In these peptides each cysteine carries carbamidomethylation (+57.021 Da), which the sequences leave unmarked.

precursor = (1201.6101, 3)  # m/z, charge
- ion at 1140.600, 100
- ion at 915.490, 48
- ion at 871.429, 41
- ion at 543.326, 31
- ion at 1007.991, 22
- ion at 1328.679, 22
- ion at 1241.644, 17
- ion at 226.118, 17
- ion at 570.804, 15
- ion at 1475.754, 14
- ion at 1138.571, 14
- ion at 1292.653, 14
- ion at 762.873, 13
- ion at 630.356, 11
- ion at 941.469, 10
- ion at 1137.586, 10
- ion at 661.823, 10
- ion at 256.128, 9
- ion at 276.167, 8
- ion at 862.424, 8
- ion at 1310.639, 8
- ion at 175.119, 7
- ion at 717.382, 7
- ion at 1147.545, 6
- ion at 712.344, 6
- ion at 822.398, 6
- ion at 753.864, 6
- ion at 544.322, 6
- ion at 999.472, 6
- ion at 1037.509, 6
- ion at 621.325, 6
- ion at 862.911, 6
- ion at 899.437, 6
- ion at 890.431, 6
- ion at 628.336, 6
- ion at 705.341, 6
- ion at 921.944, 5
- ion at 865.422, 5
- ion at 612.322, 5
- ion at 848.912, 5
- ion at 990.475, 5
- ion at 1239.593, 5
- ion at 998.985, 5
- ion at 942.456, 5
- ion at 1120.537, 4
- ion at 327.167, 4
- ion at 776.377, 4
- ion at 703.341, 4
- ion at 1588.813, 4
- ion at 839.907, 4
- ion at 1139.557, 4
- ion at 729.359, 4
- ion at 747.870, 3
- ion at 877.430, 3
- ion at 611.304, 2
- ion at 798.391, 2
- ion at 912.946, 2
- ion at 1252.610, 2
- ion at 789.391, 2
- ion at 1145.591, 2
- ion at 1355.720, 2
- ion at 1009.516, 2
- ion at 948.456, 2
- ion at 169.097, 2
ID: ATTPPPTTELETATTTTTQALFSTPQPTSSPGLTR
How sure: 90%
Molecular formula: C155H252N40O58 | Calculated mass: 3601.7999 Da | Protein match: Mucin-5B (MUC5B, Q9HC84) | Taxon: Homo sapiens | Observed mass: 3601.808 Da
Peak labels: 1140.600 is y11 | 915.490 is y9 | 543.326 is y5 | 1328.679 is y13 | 1241.644 is y12 | 226.118 is internal PQ | 570.804 is y11 2+ | 1475.754 is y14 | 1138.571 is b11 | 1292.653 is b13-H2O | 630.356 is y6 | 256.128 is b3-H2O | 276.167 is y2 | 1310.639 is b13 | 175.119 is y1 | 717.382 is y7 | 1037.509 is y20-NH3 2+ | 621.325 is y12 2+ | 612.322 is y12-H2O 2+ | 1239.593 is b12 | 1120.537 is b11-H2O | 327.167 is internal TPQ | 1588.813 is y15 | 729.359 is y14-H2O 2+ | 1009.516 is b10

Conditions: Sample source (organism): Homo sapiens. Recorded for this sample: material: colorectal tissue, microdissected cells (FFPE); clinical group: cancer. The peptides come from proteins digested with trypsin. The fragments were produced by HCD.